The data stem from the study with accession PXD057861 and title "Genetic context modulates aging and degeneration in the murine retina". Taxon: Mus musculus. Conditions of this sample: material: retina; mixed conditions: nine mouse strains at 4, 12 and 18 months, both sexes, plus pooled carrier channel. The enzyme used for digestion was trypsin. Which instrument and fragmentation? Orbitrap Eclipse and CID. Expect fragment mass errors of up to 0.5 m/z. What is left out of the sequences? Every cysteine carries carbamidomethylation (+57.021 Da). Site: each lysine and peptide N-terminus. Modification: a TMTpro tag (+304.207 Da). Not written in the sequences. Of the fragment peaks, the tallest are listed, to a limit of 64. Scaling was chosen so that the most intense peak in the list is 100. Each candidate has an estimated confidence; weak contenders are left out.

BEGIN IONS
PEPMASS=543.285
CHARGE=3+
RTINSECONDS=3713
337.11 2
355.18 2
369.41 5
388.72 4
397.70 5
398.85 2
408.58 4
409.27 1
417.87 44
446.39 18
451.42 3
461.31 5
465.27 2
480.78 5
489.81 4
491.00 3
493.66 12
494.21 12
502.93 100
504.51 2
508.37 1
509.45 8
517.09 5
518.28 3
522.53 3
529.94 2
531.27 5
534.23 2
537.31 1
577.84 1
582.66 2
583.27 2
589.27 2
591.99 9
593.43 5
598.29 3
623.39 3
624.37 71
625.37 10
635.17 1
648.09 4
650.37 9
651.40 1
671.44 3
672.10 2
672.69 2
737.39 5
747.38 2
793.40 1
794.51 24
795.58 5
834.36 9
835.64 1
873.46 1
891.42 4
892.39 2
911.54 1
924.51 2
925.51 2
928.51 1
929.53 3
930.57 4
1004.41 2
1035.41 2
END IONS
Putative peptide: VGYP(+15.99)GPSGFP(+15.99)GTR (75%); another sequence or form (25%)
Neutral mass: 1626.833 Da
Ions assigned: 417.87 is y8++ | 461.31 is b2 | 480.78 is b7-H2O++ | 489.81 is b7++ | 494.21 is y10-NH3++ or y10-H2O++ | 502.93 is y10++ | 509.45 is b8-H2O++ | 591.99 is b9++ | 593.43 is y5 | 624.37 is b3 | 625.37 is b3 iso1 | 650.37 is y6 | 651.40 is y6 iso1 | 794.51 is b5 | 795.58 is b5 iso1 | 834.36 is y8